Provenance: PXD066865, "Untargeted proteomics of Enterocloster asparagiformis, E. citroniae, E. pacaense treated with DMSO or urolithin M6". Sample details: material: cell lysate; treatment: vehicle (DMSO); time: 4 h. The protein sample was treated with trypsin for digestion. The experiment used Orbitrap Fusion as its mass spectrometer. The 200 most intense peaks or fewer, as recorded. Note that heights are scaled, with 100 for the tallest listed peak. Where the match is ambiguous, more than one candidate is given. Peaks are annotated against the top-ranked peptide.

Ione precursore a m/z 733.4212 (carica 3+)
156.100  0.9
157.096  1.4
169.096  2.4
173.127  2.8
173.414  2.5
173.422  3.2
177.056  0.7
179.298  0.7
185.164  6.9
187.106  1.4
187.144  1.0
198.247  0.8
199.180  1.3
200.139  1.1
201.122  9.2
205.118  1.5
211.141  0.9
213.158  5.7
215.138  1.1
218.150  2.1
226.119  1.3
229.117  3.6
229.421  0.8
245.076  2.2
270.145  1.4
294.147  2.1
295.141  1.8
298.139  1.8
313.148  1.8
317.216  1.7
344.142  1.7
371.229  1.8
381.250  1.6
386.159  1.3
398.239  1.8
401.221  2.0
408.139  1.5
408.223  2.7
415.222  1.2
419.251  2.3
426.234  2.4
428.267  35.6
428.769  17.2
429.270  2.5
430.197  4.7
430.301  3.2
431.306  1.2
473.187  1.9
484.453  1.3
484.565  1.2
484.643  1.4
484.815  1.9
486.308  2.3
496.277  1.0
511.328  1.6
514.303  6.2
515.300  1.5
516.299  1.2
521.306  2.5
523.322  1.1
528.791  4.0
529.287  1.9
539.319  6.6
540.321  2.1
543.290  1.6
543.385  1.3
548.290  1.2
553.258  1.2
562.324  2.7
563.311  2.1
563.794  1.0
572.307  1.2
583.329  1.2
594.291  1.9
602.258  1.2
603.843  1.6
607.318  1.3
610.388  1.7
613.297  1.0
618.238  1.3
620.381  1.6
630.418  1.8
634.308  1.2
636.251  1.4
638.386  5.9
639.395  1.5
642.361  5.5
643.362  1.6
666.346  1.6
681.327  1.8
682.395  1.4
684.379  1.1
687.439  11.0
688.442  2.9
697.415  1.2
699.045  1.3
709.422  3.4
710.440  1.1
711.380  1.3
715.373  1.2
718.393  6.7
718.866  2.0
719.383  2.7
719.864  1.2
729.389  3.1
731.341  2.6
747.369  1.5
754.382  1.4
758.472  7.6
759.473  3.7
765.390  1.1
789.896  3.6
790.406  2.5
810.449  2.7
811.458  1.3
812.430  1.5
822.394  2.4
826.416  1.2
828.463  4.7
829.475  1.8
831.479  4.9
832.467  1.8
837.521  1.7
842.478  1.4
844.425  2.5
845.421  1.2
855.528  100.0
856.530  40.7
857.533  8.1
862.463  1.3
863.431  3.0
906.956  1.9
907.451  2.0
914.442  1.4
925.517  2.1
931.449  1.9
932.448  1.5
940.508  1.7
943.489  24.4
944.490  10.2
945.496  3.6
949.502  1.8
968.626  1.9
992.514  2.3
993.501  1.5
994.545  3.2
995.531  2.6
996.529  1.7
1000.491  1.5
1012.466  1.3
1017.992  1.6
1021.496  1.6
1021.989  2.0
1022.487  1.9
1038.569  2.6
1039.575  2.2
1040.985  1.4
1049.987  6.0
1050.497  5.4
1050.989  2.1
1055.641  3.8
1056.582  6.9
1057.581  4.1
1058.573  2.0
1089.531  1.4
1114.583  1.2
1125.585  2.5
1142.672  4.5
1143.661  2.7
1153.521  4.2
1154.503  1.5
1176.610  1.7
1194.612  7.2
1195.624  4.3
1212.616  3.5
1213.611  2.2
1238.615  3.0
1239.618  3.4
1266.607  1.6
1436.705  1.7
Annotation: int PA at 169.10, a2 at 185.16, int SV at 187.11, y2-H2O at 200.14, y2-NH3 at 201.12, b2 at 213.16, y2 at 218.15, int PAG at 226.12, int DI at 229.12, int PAGS at 313.15, y3 at 317.22, y8-NH3++ at 371.23, b4 at 401.22, int PAGSI at 426.23, y9++ at 428.27, y9++ isotope at 428.77, y9++ 2nd isotope at 429.27, y4 at 430.30, y4 isotope at 431.31, y10++ at 484.82, a5 at 486.31, b5 at 514.30, int PAGSIL at 539.32, int PAGSIL isotope at 540.32, y5 at 543.39, y6 at 630.42, b6 at 642.36, b6 isotope at 643.36, y7 at 687.44, y7 isotope at 688.44, b7-H2O at 711.38, b7 at 729.39, y8 at 758.47, y8 isotope at 759.47, b8-H2O at 810.45, b8-H2O isotope at 811.46, b8 at 828.46, y9-H2O at 837.52, y9 at 855.53, y9 isotope at 856.53, y9 2nd isotope at 857.53, b9 at 943.49, b9 isotope at 944.49, b9 2nd isotope at 945.50, y10 at 968.63, b10-H2O at 1038.57, b10-H2O isotope at 1039.58, y11 at 1055.64, b10 at 1056.58, b10 isotope at 1057.58, b11-H2O at 1125.59, y12 at 1142.67, b12-H2O at 1212.62, b12-H2O isotope at 1213.61
Match: VLMGIQSVDISSLPAGSILVAK 0.99
Elemental formula: C98H172N24O30S
Calculated mass: 2197.2392 Da
Error: +1.2 ppm
Matched intensity: 61%
Bond coverage: 18 of 21
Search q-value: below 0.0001
Organism: Enterocloster hominis
Order not fixed by the main ion series: V1-L2, M3-G4, A21-K22